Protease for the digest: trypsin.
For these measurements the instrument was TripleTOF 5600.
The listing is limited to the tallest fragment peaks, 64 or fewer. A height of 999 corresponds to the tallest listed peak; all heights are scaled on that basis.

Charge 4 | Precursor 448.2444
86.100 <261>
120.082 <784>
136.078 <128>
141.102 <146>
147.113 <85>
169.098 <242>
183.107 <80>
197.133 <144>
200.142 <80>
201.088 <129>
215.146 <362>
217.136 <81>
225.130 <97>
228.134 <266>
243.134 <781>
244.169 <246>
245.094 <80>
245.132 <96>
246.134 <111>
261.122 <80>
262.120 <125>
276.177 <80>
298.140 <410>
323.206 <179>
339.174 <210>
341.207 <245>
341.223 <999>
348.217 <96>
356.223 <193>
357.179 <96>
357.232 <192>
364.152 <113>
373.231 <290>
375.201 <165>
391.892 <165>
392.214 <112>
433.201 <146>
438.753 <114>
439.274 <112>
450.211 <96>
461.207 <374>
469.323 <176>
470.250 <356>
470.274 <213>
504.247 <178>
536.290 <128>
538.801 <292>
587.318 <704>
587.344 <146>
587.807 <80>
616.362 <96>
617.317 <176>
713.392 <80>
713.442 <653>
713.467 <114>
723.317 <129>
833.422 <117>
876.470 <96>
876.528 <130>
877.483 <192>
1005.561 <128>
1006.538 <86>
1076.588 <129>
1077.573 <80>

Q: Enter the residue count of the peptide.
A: The peptide is 15 residues long.

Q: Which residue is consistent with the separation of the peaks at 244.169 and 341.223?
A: The gap is 97.054, which matches proline (P), residue mass 97.053.

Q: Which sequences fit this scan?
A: IEINFPAEYPFKPPK
Confidence in the match: secure, 99%
Could also be: none in contention

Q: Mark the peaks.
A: imm(L/I) = 86.100 | imm(F) = 120.082 | imm(Y) = 136.078 | y(1) = 147.113 | b(2)-H2O = 225.130 | b(2) = 243.134 | y(2) = 244.169 | y(3) = 341.223 | b(3) = 356.223 | internal EIN = 357.179 | internal AEY = 364.152 | y(10)^3 = 391.892 | y(7)^2 = 438.753 | internal PAEY = 461.207 | y(4) = 469.323 | b(4) = 470.274 | internal EINF = 504.247 | internal YPFK = 536.290 | y(9)^2 = 538.801 | y(10)^2 = 587.318 | b(5) = 617.317 | y(6) = 713.442 | y(8) = 1005.561 | y(9) = 1076.588